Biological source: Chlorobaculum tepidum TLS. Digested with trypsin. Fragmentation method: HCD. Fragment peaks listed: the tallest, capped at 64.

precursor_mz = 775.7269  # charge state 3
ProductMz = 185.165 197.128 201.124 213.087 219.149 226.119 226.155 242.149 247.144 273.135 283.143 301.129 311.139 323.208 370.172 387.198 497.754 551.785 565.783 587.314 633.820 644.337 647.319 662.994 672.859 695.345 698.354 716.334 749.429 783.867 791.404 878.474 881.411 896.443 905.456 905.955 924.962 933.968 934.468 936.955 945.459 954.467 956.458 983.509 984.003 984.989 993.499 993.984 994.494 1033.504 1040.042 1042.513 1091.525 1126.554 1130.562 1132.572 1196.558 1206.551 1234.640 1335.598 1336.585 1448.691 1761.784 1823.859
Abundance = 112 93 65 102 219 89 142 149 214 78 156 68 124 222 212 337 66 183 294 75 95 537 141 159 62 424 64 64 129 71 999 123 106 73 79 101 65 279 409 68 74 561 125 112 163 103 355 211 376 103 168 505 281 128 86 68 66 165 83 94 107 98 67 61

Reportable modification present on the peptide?
No, there is none to report.

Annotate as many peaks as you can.
int(SI) 201.124, int(PD) 213.087, int(PK) 226.155, b3 242.149, int(HY-CO) 273.135, int(YF-CO) 283.143, int(HY) 301.129, int(YF) 311.139, int(PPK) 323.208, y3-NH3 370.172, y3 387.198, y5 587.314, y6 644.337, y18^3+ 695.345, y12-NH3^2+ 716.334, b8 749.429, y7 791.404, y15^2+ 881.411, y16-NH3^2+ 936.955, y16^2+ 945.459, y8 954.467, y17-H2O^2+ 984.989, y17^2+ 993.984, y17^2+ iso1 994.494, y18-H2O^2+ 1033.504, y18^2+ 1042.513, y9 1091.525, y10 1206.551, b12 1234.640, y11 1335.598, y12 1448.691

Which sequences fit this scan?
GALPPKGQQLEDHYFGSIPDR
Certainty: 99%